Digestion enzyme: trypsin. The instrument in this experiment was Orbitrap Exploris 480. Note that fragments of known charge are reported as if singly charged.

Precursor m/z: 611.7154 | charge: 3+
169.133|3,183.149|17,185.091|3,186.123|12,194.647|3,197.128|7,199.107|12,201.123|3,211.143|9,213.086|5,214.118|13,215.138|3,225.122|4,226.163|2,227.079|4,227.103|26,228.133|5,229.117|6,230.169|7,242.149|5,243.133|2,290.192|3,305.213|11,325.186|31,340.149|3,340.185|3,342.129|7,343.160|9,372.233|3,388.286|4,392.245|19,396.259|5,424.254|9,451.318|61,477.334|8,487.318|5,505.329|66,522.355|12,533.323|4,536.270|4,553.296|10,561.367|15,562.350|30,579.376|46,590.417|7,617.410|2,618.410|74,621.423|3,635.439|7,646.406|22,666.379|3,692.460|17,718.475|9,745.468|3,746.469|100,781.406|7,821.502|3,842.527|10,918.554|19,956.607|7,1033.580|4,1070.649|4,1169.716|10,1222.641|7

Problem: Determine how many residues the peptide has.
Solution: It has 11 residues.

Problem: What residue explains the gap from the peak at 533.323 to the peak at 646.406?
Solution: Observed difference: 113.083. Matching residue: leucine or isoleucine (L/I). Residue mass: 113.084.

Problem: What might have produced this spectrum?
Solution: (+304.21)-DLLPVLEQVAK(+304.21) - 0.98

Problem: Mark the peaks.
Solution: y1+ (451.318), y1++ (226.163), y2+ (522.355), y3+ (621.423), b2+ (533.323), b3+ (646.406), b5+ (842.527), y8-H2O+ (1169.716), a1+ (392.245), a2+ (505.329), a3+ (618.410), internal PVLEQV (666.379), whole tag (305.213)

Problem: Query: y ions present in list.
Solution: y1, y2 and y3.

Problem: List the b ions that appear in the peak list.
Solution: b2, b3 and b5.

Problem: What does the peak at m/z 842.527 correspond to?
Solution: m/z 842.527 is labelled b5+, which refers to the first 5 residues (DLLPV), charge 1+.